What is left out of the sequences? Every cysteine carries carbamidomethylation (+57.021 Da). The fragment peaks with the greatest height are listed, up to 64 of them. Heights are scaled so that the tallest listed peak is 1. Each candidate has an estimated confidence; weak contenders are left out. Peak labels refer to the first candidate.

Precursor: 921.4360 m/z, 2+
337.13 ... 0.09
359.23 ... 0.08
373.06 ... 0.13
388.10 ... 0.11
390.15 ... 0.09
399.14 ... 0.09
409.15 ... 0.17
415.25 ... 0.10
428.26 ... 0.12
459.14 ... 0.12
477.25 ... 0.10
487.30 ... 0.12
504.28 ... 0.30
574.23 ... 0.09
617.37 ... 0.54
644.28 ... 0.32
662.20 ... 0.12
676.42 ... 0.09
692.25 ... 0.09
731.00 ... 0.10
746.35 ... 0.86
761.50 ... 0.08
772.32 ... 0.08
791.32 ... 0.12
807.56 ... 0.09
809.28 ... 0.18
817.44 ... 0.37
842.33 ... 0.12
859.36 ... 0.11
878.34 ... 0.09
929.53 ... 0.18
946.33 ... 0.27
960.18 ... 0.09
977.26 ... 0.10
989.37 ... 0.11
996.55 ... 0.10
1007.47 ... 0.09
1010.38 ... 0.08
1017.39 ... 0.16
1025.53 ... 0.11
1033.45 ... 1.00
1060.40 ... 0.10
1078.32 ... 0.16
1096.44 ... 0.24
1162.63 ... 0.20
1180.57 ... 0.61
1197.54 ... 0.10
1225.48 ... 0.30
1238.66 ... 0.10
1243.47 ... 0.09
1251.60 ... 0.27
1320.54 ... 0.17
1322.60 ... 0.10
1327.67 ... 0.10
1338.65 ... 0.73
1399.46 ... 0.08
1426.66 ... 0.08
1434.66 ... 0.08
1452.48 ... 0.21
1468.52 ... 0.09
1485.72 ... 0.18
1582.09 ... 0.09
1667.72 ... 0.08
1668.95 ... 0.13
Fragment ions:
390.15  y3
504.28  y4 or b5
617.37  y5
644.28  b7-18
662.20  b7
746.35  y6
791.32  b8-18
809.28  b8
817.44  y7
878.34  b9-18
946.33  y8
1007.47  b10-18
1025.53  b10
1033.45  y9
1096.44  b11
1180.57  y10
1197.54  a12
1225.48  b12
1251.60  y11
1320.54  b13-18 or y12-18
1338.65  y12
1434.66  b14-18
1485.72  y13
Peptide candidates:
* GVEAFSAFSEAELNENK - firm, 99%
Modified residues: none; Elemental formula: C80H120N20O30; Monoisotopic mass: 1840.8479 Da; Mass error: +5.2 ppm; Neutral mass: 1840.857 Da

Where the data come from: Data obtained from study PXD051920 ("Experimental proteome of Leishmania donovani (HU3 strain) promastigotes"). The sample analysed here came from Leishmania donovani. Recorded for this sample: strain: HU3; material: promastigote cells; time: mid-logarithmic growth phase; medium: RPMI with 10% fetal bovine serum and hemin. Protein digestion was performed with trypsin. Mass spectrometer used: LTQ Orbitrap Velos. Fragment m/z values are accurate only to about 0.5.